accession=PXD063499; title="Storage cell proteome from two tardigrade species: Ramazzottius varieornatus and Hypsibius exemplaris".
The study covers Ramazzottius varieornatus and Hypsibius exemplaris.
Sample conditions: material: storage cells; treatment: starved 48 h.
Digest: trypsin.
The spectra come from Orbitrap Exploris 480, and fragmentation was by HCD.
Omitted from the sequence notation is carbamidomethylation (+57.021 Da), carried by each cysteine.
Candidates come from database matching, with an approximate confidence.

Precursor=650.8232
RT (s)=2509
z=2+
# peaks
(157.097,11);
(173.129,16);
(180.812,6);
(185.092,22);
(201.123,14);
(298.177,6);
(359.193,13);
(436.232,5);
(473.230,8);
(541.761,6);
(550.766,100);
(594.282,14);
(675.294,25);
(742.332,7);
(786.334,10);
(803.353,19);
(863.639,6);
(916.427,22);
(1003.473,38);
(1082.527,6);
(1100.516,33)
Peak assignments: 359.193 = y(3), 473.230 = y(4), 675.294 = y(6), 803.353 = y(7), 916.427 = y(8), 1003.473 = y(9), 1100.516 = y(10), 550.766 = y(10)++, 594.282 = y(11)++, 201.123 = b(2), 298.177 = b(3), 786.334 = y(7)-NH3, 541.761 = y(10)-H2O++, 173.129 = a(2), 157.097 = SP-CO internal, 185.092 = SP internal
Putative peptide: ISPSLQSDNPDK
Confidence: secure
Formula: C54H89N15O22
Monoisotopic mass: 1299.6307 Da
Precursor error: +0.9 ppm
Backbone bonds with an ion: 8 of 11